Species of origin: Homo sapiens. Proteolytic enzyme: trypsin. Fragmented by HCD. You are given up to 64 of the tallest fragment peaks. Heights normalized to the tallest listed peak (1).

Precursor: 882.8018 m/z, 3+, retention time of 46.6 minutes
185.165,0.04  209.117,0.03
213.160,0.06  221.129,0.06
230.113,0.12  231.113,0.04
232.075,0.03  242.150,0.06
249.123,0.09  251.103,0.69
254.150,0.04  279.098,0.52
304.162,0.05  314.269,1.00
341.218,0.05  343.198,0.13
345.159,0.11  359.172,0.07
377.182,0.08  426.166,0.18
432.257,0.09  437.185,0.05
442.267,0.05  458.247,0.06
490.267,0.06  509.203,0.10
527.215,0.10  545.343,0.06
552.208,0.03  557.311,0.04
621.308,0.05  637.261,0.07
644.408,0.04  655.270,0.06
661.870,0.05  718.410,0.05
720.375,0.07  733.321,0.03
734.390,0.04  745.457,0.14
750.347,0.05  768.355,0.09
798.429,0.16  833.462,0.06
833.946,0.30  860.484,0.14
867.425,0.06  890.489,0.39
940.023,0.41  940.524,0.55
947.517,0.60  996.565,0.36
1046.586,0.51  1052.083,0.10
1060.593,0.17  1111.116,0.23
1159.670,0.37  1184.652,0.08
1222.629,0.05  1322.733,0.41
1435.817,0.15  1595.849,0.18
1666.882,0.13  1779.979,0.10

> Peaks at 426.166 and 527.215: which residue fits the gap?
With a residue mass of 101.048, threonine (T) matches the gap of 101.049.

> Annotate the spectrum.
304.162 y2
432.257 y3
545.343 y4
644.408 y5
745.457 y6
860.484 y7
947.517 y8
1046.586 y9
1159.670 y10
1322.733 y11
661.870 y11++
1435.817 y12
718.410 y12++
1595.849 y13
798.429 y13++
1666.882 y14
833.946 y14++
1779.979 y15
890.489 y15++
940.023 y16++
996.565 y17++
1060.593 y18++
1111.116 y19++
1184.652 y20++
279.098 b2
426.166 b3
527.215 b4
655.270 b5
768.355 b6
867.425 b7
1052.083 y18-NH3++
509.203 b4-H2O
637.261 b5-H2O
750.347 b6-H2O
251.103 a2
185.165 internal-LV-CO
213.160 internal-LV
221.129 internal-FT-CO
230.113 internal-TQ
231.113 internal-FT-H2O
232.075 internal-AC[Carbamidomethyl]
242.150 internal-QL
249.123 internal-FT
341.218 internal-QLV
343.198 internal-TQL
345.159 internal-LAC[Carbamidomethyl]
359.172 internal-FTQ-H2O
377.182 internal-FTQ
437.185 internal-C[Carbamidomethyl]LY
442.267 internal-TQLV
458.247 internal-LAC[Carbamidomethyl]L
490.267 internal-FTQL
940.524 y16++ iso1

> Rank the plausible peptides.
DYFTQLVLAC[Carbamidomethyl]LYLVSDTVLKER - 99%

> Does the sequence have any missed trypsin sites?
Missed cleavage count: 1; located after K20.

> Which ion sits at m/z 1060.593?
Ion: y18++. m/z: 1060.593. Corresponds to the last 18 residues (QLVLACLYLVSDTVLKER), charge 2+.

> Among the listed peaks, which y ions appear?
y2, y3, y4, y5, y6, y7, y8, y9, y10, y11, y12, y13, y14, y15, y16, y17, y18, y19 and y20.